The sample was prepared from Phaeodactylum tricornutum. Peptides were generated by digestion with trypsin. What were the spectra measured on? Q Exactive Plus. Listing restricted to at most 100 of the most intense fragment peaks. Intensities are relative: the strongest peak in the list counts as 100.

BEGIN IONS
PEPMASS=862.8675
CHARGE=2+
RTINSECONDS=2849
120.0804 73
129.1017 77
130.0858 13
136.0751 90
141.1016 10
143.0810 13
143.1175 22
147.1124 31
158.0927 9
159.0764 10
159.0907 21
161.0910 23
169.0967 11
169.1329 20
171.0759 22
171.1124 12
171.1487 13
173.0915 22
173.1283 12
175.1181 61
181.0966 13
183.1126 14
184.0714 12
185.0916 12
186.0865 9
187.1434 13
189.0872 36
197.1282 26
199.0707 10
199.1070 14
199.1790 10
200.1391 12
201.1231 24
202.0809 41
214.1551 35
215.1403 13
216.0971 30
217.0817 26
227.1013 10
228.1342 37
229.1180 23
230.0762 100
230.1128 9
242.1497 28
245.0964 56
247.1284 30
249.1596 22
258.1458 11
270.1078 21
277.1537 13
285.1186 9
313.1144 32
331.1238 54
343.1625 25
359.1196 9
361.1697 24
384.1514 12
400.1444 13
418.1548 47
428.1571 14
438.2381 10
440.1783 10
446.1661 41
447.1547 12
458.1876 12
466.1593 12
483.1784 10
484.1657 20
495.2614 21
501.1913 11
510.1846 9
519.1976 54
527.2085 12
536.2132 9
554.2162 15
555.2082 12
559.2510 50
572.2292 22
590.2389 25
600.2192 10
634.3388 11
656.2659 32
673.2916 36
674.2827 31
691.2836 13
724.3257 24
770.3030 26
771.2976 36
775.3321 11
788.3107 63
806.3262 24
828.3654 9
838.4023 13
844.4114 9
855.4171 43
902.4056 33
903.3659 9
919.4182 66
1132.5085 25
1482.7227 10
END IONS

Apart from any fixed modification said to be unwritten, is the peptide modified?
Yep: oxidation on M10.

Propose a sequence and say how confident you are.
STNDTATDPM(ox)SNLNDL 0.99

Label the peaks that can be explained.
161.0910 -> a2, 171.0759 -> b2-H2O, 189.0872 -> b2, 229.1180 -> y2-H2O, 247.1284 -> y2, 285.1186 -> b3-H2O, 313.1144 -> int. TND-H2O, 331.1238 -> int. TND, 343.1625 -> y3-H2O, 361.1697 -> y3, 400.1444 -> b4-H2O, 418.1548 -> b4, 446.1661 -> int. PM(ox)SN, 447.1547 -> int. DPM(ox)S, 501.1913 -> b5-H2O, 519.1976 -> b5, 559.2510 -> int. PM(ox)SNL, 572.2292 -> b6-H2O, 590.2389 -> b6, 673.2916 -> int. PM(ox)SNLN, 691.2836 -> b7, 788.3107 -> b8-H2O, 806.3262 -> b8, 855.4171 -> y8-CH4SO, 903.3659 -> b9, 919.4182 -> y8

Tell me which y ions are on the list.
y2, y3 and y8.

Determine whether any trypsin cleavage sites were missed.
Missed cleavages: none.